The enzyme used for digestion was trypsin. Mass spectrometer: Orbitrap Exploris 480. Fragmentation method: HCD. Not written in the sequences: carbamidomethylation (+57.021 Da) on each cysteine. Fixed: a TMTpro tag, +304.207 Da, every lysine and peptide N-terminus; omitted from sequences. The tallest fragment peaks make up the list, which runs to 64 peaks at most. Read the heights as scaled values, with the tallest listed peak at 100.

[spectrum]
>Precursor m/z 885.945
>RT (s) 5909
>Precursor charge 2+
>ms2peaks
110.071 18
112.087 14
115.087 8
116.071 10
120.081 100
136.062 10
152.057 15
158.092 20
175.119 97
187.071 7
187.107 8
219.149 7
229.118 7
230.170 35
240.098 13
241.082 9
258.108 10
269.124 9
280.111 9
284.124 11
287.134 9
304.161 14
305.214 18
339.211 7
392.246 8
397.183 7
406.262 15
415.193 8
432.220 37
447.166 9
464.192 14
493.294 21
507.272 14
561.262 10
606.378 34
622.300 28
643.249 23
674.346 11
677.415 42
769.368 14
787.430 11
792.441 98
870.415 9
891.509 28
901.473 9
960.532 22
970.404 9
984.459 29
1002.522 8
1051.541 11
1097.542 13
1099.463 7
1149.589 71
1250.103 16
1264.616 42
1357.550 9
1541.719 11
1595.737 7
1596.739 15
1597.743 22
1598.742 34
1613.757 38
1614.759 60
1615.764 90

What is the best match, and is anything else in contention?
SDDFTNLLEQER 99%

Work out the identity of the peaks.
175.12 (y1) | 304.16 (y2) | 432.22 (y3) | 561.26 (y4) | 674.35 (y5) | 787.43 (y6) | 901.47 (y7) | 1002.52 (y8) | 1149.59 (y9) | 1264.62 (y10) | 392.25 (b1) | 507.27 (b2) | 622.30 (b3) | 769.37 (b4) | 870.42 (b5) | 984.46 (b6) | 1097.54 (b7) | 158.09 (y1-NH3) | 287.13 (y2-NH3) | 415.19 (y3-NH3) | 240.10 (int(EQ-H2O)) | 258.11 (int(EQ)) | 112.09 (immonium R-NH3) | 120.08 (immonium F) | 305.21 (whole tag)

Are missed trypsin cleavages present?
None present.

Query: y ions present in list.
y1, y2, y3, y4, y5, y6, y7, y8, y9 and y10.

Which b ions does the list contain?
b1, b2, b3, b4, b5, b6 and b7.